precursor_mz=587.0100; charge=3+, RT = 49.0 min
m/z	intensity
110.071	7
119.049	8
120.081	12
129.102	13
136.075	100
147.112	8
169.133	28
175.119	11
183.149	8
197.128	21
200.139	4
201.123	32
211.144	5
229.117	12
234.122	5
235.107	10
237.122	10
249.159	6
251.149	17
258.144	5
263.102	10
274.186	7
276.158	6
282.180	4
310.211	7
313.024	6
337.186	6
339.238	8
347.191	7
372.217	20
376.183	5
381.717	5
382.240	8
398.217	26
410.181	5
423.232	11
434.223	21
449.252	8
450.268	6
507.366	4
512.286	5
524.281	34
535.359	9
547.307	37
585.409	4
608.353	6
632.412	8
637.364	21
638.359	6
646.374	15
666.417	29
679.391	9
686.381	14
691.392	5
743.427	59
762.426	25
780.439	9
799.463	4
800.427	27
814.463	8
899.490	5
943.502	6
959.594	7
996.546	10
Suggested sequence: N(deam)IVKPLPPVYLTFTR
Confidence: secure
From protein: Interleukin-13 receptor subunit alpha-2 (IL13RA2, Q14627)
Position in protein: 234-248
Taxon: Homo sapiens
Measured neutral mass: 1758.008 Da
Fragment ions: 136.075 -> immonium Y, 547.307 -> y9++, 524.281 -> y4, 201.123 -> a2, 666.417 -> b6, 169.133 -> internal PV-CO, 800.427 -> y6, 637.364 -> y5, 197.128 -> internal PV, 229.117 -> b2, 120.081 -> immonium F, 175.119 -> y1, 423.232 -> y3, 996.546 -> y8, 183.149 -> internal PL-CO, 382.240 -> b7++, 339.238 -> internal KPL, 959.594 -> b9, 899.490 -> y7, 211.144 -> internal PL

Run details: The origin of the sample is Homo sapiens. The spectra were recorded with HCD fragmentation.